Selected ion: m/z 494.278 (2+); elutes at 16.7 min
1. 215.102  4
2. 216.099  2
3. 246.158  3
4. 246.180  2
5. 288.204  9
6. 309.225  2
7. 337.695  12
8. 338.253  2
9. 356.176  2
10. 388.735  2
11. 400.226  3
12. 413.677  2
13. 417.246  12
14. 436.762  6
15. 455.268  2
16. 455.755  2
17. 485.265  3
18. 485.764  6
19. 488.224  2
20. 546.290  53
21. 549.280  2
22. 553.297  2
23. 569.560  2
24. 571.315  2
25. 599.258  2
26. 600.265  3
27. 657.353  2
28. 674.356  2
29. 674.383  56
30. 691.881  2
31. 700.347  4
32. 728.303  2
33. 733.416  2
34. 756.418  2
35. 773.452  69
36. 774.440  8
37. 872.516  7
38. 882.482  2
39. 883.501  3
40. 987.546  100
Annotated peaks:
215.102: b2
288.204: y2
337.695: y5(2+)
400.226: y3-NH3
417.246: y3
436.762: y7(2+)
485.265: prec-H2O(2+)
485.764: prec-NH3(2+)
546.290: y4
553.297: b5-H2O
571.315: b5
657.353: y5-NH3
674.383: y5
700.347: b6
756.418: y6-NH3
773.452: y6
872.516: y7
987.546: prec
Proposed sequence: DVVKEELR
Assignment confidence: 0.99
Close rivals: none in contention
Elemental formula: C42H74N12O15; Calculated monoisotopic mass: 986.5397 Da; Cleavages seen: 6 of 7; Precursor neutral mass: 986.541 Da; Residues the ladder does not order: L7-R8

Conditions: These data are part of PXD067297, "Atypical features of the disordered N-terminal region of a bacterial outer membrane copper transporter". The sample was obtained from Caulobacter vibrioides NA1000. Conditions of this sample: strain: NA1000; medium: PYE. The peptides result from digestion with trypsin. Instrument = timsTOF Pro.